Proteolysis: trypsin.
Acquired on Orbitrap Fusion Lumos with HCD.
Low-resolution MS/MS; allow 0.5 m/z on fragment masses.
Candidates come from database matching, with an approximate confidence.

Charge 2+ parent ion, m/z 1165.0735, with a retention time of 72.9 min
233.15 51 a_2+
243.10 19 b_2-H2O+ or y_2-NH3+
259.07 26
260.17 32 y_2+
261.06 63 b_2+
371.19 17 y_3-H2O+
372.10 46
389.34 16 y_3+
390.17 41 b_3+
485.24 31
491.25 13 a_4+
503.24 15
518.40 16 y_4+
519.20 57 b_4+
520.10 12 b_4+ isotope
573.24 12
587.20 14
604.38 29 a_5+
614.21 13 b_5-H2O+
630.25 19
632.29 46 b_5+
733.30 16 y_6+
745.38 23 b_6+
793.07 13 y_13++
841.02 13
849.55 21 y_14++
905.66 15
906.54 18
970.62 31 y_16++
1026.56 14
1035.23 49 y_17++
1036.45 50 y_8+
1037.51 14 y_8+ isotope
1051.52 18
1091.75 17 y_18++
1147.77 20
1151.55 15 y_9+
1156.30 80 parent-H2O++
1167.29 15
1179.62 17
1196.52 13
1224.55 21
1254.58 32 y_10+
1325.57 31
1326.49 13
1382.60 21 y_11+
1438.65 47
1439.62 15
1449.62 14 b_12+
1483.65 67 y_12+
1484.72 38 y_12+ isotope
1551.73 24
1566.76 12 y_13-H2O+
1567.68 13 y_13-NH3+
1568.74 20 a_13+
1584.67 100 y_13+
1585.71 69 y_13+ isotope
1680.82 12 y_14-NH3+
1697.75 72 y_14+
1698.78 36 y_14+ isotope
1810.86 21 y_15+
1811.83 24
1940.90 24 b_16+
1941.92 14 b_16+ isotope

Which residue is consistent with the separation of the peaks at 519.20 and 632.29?
Observed difference: 113.09. Matching residue: leucine or isoleucine (L/I). Residue mass: 113.08.

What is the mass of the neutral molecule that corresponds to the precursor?
(m/z − 1.00728) × 2 = 2328.132 Da.

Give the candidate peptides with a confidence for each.
1. FLEELLTTQCDRFSQEEIK, 0.99

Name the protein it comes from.
Myosin regulatory light chain 11 (MYL11, Q96A32), residues 119 to 137.

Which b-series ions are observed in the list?
b2, b3, b4, b5, b6, b12 and b16.